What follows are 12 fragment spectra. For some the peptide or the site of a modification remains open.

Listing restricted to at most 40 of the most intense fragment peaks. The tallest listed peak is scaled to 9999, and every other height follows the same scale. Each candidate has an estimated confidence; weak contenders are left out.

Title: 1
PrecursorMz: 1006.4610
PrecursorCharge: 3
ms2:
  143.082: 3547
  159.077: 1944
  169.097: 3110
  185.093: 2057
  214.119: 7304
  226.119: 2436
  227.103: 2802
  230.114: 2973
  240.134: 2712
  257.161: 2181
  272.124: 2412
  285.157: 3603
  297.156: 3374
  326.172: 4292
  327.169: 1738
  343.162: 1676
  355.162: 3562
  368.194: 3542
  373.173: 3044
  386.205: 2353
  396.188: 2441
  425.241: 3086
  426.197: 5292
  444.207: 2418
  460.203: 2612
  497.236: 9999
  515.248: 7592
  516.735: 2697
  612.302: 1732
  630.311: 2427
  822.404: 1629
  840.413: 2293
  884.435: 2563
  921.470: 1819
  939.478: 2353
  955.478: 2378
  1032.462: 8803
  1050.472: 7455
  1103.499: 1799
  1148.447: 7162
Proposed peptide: AAAATEPEVVSTGVDAVSAAAPSSSSSS(ph)SSQK with an M+1 precursor
Confidence in the match: very low
Competing matches: AAAATEPEVVSTGVDAVSAAAPSSSSSSS(ph)SQK with an M+1 precursor (very low); AAAATEPEVVSTGVDAVSAAAPSSSSSSSS(ph)QK with an M+1 precursor (very low); AAAATEPEVVSTGVDAVSAAAPSSSSS(ph)SSSQK with an M+1 precursor (very low)
Same sequence; the site is what is uncertain.
Peak identities (best match):
y11+: 1148.45
b2+: 143.08
b3+: 214.12
b4+: 285.16
b5+: 386.21
b6+: 515.25
b7+: 612.30
b9+: 840.41
b10+: 939.48
y2-H2O+: 257.16
y11-H3PO4+: 1050.47
b5-H2O+: 368.19
b6-H2O+: 497.24
b9-H2O+: 822.40
b10-H2O+: 921.47
int TG: 159.08
int AP: 169.10
int PS: 185.09
int EP: 227.10
int SAA: 230.11
int AAP: 240.13
int GVD: 272.12
int PEV: 326.17
int AAPS: 327.17
int GVDA: 343.16
int AATE: 373.17
int PEVV: 425.24

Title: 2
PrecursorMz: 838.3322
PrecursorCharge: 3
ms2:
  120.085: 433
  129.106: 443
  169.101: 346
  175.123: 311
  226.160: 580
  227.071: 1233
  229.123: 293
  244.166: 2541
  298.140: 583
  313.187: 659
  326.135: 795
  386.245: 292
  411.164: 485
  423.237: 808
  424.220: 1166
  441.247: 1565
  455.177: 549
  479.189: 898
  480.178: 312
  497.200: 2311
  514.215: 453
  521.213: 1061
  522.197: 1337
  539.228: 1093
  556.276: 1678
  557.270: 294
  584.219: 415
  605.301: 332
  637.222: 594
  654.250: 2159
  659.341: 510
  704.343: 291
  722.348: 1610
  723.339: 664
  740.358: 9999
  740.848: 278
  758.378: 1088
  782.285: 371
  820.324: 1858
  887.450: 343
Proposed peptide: no confident match

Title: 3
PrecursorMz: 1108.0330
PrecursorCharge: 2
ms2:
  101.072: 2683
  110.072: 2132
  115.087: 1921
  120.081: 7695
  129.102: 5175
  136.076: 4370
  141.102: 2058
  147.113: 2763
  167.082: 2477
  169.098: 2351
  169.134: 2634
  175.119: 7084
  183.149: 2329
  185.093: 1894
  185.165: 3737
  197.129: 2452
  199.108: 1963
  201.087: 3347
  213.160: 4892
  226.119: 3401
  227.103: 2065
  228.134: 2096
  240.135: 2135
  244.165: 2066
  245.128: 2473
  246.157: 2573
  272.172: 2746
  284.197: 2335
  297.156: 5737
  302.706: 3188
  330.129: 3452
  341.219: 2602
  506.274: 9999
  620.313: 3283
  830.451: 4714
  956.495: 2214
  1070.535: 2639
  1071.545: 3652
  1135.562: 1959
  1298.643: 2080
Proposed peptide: VLAEEYLDINGS(ph)PINPYAR with an M+1 precursor
Confidence in the match: moderate
Competing matches: nothing close
Peak identities:
y1+: 175.12
y2+: 246.16
y4+: 506.27
y5+: 620.31
y7+: 830.45
b2+: 213.16
b3+: 284.20
y9-H3PO4+: 956.50
y10-H3PO4+: 1070.54
y12-H3PO4+: 1298.64
a2+: 185.17
int AEE: 330.13
imm. Y: 136.08
y10-H3PO4+ isotope: 1071.55

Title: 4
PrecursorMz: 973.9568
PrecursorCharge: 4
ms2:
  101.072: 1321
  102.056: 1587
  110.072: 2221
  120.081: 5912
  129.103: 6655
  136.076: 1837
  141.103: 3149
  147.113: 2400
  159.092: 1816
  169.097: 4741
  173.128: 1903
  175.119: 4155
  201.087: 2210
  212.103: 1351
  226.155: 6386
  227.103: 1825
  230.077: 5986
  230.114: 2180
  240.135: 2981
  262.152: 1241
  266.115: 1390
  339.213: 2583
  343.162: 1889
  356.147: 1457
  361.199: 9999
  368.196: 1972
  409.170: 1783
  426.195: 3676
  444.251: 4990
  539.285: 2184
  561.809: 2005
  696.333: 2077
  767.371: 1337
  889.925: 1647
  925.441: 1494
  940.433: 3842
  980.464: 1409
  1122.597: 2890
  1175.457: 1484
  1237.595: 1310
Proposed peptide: DNLTLWTSSEAEAPAAQGEAAPEEPKADAPAAEEPKAE with an M+1 precursor
Confidence in the match: low
Competing matches: nothing close
Peak identities:
y4+: 444.25
y17++: 889.93
y18++: 925.44
y25++: 1237.60
b2+: 230.08
b3+: 343.16
y2-H2O+: 201.09
b4-H2O+: 426.20
b5-H2O+: 539.29
int APA: 240.14
int PEE: 356.15
int PAAQ: 368.20
imm. Q: 101.07
imm. E: 102.06
imm. W: 159.09

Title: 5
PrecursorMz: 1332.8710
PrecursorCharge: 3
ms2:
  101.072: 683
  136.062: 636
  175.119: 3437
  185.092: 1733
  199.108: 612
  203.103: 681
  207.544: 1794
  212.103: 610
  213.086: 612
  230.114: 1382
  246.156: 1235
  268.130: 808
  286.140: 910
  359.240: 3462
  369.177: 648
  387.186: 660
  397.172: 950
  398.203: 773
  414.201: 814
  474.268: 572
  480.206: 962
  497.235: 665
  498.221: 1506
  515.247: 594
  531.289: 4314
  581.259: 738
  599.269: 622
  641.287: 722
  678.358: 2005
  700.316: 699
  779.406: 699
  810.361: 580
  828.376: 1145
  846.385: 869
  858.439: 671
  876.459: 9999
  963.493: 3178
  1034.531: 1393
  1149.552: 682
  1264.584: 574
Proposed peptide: QTT(ph)TTTTEPTAQQDQESNDNNDDDDDASPTFGDLAR with an M+2 precursor
Confidence in the match: very low
Competing matches: QTTTTTT(ph)EPTAQQDQESNDNNDDDDDASPTFGDLAR with an M+2 precursor (very low); QTTT(ph)TTTEPTAQQDQESNDNNDDDDDASPTFGDLAR with an M+2 precursor (very low); QTTTTTTEPTAQQDQES(ph)NDNNDDDDDASPTFGDLAR with an M+2 precursor (very low)
Same sequence; the site is what is uncertain.
Peak identities (best match):
y1+: 175.12
y2+: 246.16
y3+: 359.24
y4+: 474.27
y5+: 531.29
y6+: 678.36
y7+: 779.41
y8+: 876.46
y9+: 963.49
y10+: 1034.53
y11+: 1149.55
y12+: 1264.58
b2+: 230.11
b2-H2O+: 212.10
b2-NH3+: 213.09
b4-H3PO4+: 414.20
b5-H3PO4+: 515.25
b8-H3PO4+: 846.39
a1+: 101.07
int SP: 185.09
int PT: 199.11
int TT: 203.10
int SPT-H2O: 268.13
int SPT: 286.14
int PTAQ: 398.20
int PTAQQD: 641.29

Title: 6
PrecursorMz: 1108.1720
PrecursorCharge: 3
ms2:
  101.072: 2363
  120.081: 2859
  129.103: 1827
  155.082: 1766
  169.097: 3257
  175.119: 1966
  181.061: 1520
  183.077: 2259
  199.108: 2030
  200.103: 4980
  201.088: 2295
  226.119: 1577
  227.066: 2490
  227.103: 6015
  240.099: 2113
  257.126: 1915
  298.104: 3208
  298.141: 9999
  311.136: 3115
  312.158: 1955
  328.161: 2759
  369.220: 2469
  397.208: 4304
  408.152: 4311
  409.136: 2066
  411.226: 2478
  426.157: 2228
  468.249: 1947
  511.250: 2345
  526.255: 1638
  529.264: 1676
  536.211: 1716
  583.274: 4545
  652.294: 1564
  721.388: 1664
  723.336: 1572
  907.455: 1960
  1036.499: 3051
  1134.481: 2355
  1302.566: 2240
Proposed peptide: no confident match

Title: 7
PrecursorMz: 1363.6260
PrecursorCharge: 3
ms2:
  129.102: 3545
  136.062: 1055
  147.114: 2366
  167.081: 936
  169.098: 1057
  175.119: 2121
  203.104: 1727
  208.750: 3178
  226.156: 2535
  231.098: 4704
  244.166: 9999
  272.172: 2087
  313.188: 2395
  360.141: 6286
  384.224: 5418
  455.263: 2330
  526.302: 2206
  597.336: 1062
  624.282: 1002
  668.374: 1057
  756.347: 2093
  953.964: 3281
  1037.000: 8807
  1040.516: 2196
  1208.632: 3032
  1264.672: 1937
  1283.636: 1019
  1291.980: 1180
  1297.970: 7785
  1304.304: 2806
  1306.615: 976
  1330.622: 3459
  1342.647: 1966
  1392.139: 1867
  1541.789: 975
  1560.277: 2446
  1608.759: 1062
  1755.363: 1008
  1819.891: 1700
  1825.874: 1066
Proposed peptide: TEEIETAPAPEPEAERRPS(ph)PAAATAEPATEAAAAAAAS(ph)PK with an M+1 precursor
Confidence in the match: high
Competing matches: nothing close
Explained intensity: 67% | Source protein: histone deacetylase (hda-3, Q7SEB0) | Location: 573-612 | Organism: Neurospora crassa
Peak identities:
y1+: 147.11
y2+: 244.17
y6+: 624.28
y14+: 1306.62
b2+: 231.10
b3+: 360.14
b17++: 953.96
y1-H2O+: 129.10
y2-H2O+: 226.16
y3-H3PO4+: 313.19
y4-H3PO4+: 384.22
y5-H3PO4+: 455.26
y6-H3PO4+: 526.30
y7-H3PO4+: 597.34
y8-H3PO4+: 668.37
y14-H3PO4+: 1208.63
y33-H3PO4++: 1608.76
b7-H2O+: 756.35
b19-H3PO4++: 1037.00
b26-H3PO4++: 1342.65
a2+: 203.10
precursor-H3PO4+++: 1330.62
int AP: 169.10

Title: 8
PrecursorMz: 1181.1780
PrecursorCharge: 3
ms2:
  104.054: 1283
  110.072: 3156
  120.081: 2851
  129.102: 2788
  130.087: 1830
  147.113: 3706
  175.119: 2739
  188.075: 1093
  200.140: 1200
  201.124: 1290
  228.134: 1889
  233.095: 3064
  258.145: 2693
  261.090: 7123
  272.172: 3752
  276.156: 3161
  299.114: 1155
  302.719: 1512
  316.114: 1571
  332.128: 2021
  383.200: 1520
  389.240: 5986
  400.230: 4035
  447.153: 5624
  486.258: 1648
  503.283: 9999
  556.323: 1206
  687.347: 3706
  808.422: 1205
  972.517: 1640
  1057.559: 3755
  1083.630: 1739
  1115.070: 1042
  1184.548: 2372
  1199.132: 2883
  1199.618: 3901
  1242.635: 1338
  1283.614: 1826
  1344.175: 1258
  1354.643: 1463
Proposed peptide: FS(ph)GGSGPSSDSPADGLSLQSTAGNRYS(ph)AGLGVPQR with an M+1 precursor
Confidence in the match: very low
Competing matches: FSGGS(ph)GPSSDSPADGLSLQSTAGNRYS(ph)AGLGVPQR with an M+1 precursor (very low); FSGGSGPS(ph)SDSPADGLSLQSTAGNRYS(ph)AGLGVPQR with an M+1 precursor (very low); FSGGSGPSS(ph)DSPADGLSLQSTAGNRYS(ph)AGLGVPQR with an M+1 precursor (very low)
Same sequence; the site is what is uncertain.
Peak identities (best match):
y1+: 175.12
y3+: 400.23
y5+: 556.32
y11+: 1283.61
y3-NH3+: 383.20
y16-H3PO4++: 808.42
y19-H3PO4++: 972.52
y21-H3PO4++: 1057.56
y22-H3PO4++: 1115.07
y24-H3PO4++: 1199.13
y25-H3PO4++: 1242.64
int GLG: 228.13
int GLS: 258.15
imm. F: 120.08

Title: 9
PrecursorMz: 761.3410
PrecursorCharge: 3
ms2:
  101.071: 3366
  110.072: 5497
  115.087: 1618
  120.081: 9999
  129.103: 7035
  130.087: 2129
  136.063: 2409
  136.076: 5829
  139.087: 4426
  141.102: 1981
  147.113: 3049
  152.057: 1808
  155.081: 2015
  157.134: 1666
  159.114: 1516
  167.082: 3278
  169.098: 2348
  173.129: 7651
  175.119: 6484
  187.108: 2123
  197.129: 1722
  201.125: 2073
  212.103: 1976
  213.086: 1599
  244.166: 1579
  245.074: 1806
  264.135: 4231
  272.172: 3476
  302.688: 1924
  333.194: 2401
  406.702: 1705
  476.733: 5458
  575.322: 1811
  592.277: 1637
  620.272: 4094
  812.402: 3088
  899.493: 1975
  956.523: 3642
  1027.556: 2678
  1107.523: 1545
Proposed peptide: HS(ph)SSTSSSANDLAGPNLSELAR with an M+1 precursor
Confidence in the match: very low
Competing matches: HSSS(ph)TSSSANDLAGPNLSELAR with an M+1 precursor (very low); HSS(ph)STSSSANDLAGPNLSELAR with an M+1 precursor (very low); HSSSTS(ph)SSANDLAGPNLSELAR with an M+1 precursor (very low)
Same sequence; the site is what is uncertain.
Peak identities (best match):
y1+: 175.12
y5+: 575.32
y8+: 899.49
y9+: 956.52
y10+: 1027.56
imm. H: 110.07

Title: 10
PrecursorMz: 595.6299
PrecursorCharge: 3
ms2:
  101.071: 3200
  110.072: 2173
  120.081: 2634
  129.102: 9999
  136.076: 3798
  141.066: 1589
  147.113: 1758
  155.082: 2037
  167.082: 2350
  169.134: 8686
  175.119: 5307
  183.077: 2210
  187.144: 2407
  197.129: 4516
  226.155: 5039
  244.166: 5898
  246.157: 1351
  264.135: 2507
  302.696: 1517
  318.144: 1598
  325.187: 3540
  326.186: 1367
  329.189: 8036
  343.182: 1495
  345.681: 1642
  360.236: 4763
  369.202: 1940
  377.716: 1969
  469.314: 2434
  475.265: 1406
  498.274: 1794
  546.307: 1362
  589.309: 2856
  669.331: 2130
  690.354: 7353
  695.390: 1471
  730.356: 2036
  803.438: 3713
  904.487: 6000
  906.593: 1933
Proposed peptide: GT(ph)GKTNQITITNDKGR with an M+1 precursor
Confidence in the match: moderate
Competing matches: GTGKT(ph)NQITITNDKGR with an M+1 precursor (very low)
Same sequence; the site is what is uncertain.
Source protein: Heat shock 70 kDa protein (hsps-1, Q01233) | Location: 493-508 | Organism: Neurospora crassa
Peak identities (best match):
y1+: 175.12
y3+: 360.24
y4+: 475.27
y5+: 589.31
y6+: 690.35
y6++: 345.68
y7+: 803.44
y8+: 904.49
b2-H3PO4+: 141.07
b4-H3PO4+: 326.19
b7-H3PO4+: 669.33
imm. Q: 101.07

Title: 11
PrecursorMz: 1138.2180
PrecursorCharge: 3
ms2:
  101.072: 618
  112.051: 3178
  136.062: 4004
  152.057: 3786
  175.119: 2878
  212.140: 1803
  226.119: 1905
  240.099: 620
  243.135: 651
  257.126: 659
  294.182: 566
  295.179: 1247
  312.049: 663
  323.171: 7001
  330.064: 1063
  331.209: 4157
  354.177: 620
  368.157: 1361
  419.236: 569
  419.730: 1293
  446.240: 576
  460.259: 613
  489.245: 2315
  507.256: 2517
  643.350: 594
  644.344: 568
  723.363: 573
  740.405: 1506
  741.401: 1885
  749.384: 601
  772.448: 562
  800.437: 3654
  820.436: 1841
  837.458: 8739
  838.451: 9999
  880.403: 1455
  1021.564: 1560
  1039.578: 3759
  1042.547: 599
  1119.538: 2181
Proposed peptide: ELPPQPSPPVPQQQQQQQQQTT(ph)PPPTNGVR with an M+2 precursor
Confidence in the match: very low
Competing matches: ELPPQPSPPVPQQQQQQQQQT(ph)TPPPTNGVR with an M+2 precursor (very low); ELPPQPSPPVPQQQQ(deam)QQQQQT(ph)TPPPTNGVR with an M+1 precursor (very low); ELPPQPSPPVPQQQ(deam)QQQQQQT(ph)TPPPTNGVR with an M+1 precursor (very low)
Peak identities (best match):
y1+: 175.12
y3+: 331.21
y6+: 643.35
y7+: 740.41
y8+: 837.46
y8++: 419.24
y10+: 1119.54
y15++: 880.40
b2+: 243.14
b7+: 749.38
b10+: 1042.55
y8-NH3+: 820.44
b6-H2O+: 644.34
int PPV: 294.18
int PPQ: 323.17
int PQQ: 354.18
int PPQPS: 507.26
imm. Q: 101.07

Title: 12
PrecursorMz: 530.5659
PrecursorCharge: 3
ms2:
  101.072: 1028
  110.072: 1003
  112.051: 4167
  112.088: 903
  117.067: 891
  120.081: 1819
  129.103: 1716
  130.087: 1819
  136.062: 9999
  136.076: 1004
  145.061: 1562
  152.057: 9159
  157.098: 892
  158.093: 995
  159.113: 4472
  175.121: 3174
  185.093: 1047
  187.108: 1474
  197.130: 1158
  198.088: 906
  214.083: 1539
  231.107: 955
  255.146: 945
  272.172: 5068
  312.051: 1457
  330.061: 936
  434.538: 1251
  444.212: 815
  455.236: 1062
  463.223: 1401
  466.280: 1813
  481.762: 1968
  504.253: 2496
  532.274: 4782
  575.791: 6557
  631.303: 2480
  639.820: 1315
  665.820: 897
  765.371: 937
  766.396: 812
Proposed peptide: TT(ph)PSVVAFTEDGER with an M+1 precursor
Confidence in the match: very low
Competing matches: TTPSVVAFT(ph)EDGER with an M+1 precursor (very low); IDHPEAVS(ph)EDELR (very low)
Peak identities (best match):
y1+: 175.12
y1-NH3+: 158.09
b2-H3PO4+: 185.09
imm. R-NH3: 112.09
imm. F: 120.08

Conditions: The sample analysed here came from Neurospora crassa. The protease used was trypsin. The data come from Q Exactive.